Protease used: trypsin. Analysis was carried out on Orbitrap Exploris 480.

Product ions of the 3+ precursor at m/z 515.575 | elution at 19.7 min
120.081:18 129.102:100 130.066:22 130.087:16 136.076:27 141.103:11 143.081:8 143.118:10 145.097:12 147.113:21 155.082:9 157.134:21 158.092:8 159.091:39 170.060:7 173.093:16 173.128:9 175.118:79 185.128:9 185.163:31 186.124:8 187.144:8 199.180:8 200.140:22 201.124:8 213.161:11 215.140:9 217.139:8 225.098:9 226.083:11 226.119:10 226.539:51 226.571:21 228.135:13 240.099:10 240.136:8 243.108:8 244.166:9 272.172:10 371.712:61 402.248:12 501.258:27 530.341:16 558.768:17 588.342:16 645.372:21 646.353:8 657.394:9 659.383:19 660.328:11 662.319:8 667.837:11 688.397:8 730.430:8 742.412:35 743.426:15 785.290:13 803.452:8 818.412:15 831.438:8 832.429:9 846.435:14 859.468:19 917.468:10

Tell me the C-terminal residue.
Arginine, symbol R.

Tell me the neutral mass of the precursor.
Computed: 1543.703 Da. Method: (m/z − 1.00728) × 3.

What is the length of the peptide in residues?
It contains 13 residues.

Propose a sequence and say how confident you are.
QNWDSGDPDKQVR 99%

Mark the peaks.
m/z 158.092: y1-NH3
m/z 159.091: imm. W
m/z 175.118: y1
m/z 225.098: b2-H2O
m/z 226.083: b2-NH3
m/z 243.108: b2
m/z 371.712: y6++
m/z 402.248: y3
m/z 501.258: y9++
m/z 530.341: y4
m/z 558.768: y10++
m/z 645.372: y5
m/z 742.412: y6
m/z 785.290: b7-H2O

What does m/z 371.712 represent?
At m/z 371.712 the ion is y6++, which denotes the last 6 residues (PDKQVR), charge 2+.

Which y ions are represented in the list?
y1, y3, y4, y5, y6, y9 and y10.

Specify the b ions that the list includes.
b2.